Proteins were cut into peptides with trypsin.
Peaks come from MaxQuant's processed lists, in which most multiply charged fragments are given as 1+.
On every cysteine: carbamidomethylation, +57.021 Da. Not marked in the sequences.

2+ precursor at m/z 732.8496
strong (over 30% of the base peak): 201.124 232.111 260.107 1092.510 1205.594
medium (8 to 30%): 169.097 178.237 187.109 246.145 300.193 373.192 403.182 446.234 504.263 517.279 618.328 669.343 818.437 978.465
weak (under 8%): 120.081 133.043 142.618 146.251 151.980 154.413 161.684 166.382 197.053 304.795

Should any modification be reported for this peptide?
Modifications to report: none.

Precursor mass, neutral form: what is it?
1463.685 Da [(m/z − 1.00728) × 2].

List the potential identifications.
  CVLNCSLTANQGK	confident, 99%

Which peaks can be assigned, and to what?
a1 = 133.043, y2-NH3 = 187.109, int. SL = 201.124, a2 = 232.111, b2 = 260.107, b3 = 373.192, y4 = 446.234, y5 = 517.279, y6 = 618.328, y8 = 818.437, y9 = 978.465, y10 = 1092.510, y11 = 1205.594